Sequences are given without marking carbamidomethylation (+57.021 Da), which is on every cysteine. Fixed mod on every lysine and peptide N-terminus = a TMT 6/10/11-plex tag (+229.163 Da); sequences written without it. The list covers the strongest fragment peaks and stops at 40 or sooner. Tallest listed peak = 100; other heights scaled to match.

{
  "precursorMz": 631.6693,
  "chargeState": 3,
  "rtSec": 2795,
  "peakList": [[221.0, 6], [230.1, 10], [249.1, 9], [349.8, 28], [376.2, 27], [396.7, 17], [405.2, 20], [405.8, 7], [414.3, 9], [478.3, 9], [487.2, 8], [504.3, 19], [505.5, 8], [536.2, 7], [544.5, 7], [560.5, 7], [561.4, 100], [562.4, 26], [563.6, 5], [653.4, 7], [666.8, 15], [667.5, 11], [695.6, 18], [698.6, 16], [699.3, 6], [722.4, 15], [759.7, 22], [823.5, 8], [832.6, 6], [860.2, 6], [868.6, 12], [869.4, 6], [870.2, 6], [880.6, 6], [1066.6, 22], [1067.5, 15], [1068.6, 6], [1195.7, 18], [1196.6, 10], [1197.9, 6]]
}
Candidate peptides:
* TFMLTGADEHGQK - very high, 99%
Modifications: only the fixed ones | Calculated mass: 1891.9868 Da | Share of listed intensity explained: 69% | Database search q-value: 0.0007 | Precursor neutral mass: 1891.986 Da
Marked peaks: 349.8 -> y4 2+ | 376.2 -> y1 | 414.3 -> y5 2+ | 478.3 -> b2 | 487.2 -> y2-NH3 | 504.3 -> y2 | 505.5 -> y2 isotope | 561.4 -> y3 | 562.4 -> y3 isotope | 666.8 -> b10 2+ | 695.6 -> b11 2+ | 699.3 -> y11-H2O 2+ | 722.4 -> b4 | 759.7 -> b12 2+ | 823.5 -> b5 | 880.6 -> b6 | 1066.6 -> b8 | 1067.5 -> b8 isotope | 1195.7 -> b9 | 1196.6 -> b9 isotope

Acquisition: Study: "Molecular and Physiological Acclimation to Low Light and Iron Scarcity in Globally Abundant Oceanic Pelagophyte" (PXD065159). Material from Pelagomonas calceolata was analysed. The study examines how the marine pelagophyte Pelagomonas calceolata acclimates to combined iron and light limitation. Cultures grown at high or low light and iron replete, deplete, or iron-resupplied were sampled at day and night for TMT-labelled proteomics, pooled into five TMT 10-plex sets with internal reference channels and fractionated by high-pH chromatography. Experimental condition: strain: CCMP1756; material: cells; medium: Aquil synthetic seawater; mixed conditions: iron replete, deplete and resupply at high and low light, day and night, plus pooled reference; fraction: 3. Protease: trypsin. The measurements used LTQ Orbitrap Velos as the mass spectrometer and CID for fragmentation. Fragments were measured at unit resolution, so match them within 0.5 m/z.